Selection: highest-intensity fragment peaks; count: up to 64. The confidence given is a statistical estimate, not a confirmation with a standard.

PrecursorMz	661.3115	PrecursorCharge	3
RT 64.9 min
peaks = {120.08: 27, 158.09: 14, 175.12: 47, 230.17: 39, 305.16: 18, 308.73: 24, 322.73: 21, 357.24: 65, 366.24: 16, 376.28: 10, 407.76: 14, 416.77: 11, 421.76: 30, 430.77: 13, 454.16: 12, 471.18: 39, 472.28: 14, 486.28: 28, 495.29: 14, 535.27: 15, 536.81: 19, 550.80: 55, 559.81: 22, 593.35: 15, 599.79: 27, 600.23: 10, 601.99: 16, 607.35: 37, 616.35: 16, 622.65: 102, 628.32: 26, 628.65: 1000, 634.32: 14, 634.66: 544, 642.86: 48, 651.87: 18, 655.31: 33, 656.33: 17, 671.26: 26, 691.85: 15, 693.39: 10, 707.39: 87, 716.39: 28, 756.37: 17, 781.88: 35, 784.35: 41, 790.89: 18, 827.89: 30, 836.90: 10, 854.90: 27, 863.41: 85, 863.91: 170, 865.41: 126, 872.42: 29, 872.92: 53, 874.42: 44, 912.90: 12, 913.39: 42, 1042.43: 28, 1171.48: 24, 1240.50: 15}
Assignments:
175.12  y(1)
471.18  y(3)
600.23  y(4)
671.26  y(5)
784.35  y(6)
913.39  y(7)
1042.43  y(8)
1171.48  y(9)
322.73  b(2) 2+
535.27  b(5) 2+
599.79  b(6) 2+
656.33  b(7) 2+
691.85  b(8) 2+
756.37  b(9) 2+
158.09  y(1)-NH3
305.16  y(2)-NH3
454.16  y(3)-NH3
1240.50  y(10)-H3PO4
357.24  b(3)-H3PO4 2+
421.76  b(4)-H3PO4 2+
486.28  b(5)-H3PO4 2+
550.80  b(6)-H3PO4 2+
607.35  b(7)-H3PO4 2+
642.86  b(8)-H3PO4 2+
707.39  b(9)-H3PO4 2+
781.88  b(10)-H3PO4 2+
628.65  prec-H3PO4 3+
655.31  prec-H2O 3+
120.08  imm F
230.17  whole tag
Sequence: [+229.1629]-GK[+229.1629]S[+79.9663]EEELAEC[+45.9877]FR
Assignment confidence: very high, 99%
Could also be: none
Molecular formula: C75[13C]8H135N18[15N]2O29PS2; Monoisotopic mass: 1980.9092 Da; Intensity explained: 55%; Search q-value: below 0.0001; Stretches of unproven order: G1-K2, C10-F11

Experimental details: The material is from Mus musculus. Experimental condition: strain: C57BL/6J; material: quadriceps muscle; extract: TiO2 phosphopeptide enrichment (acetyl-lysine flow-through); sex: male; mixed groups: young, aged, aged + Corylin, pooled reference. Peptides were generated by digestion with trypsin. The instrument was Orbitrap Fusion Lumos.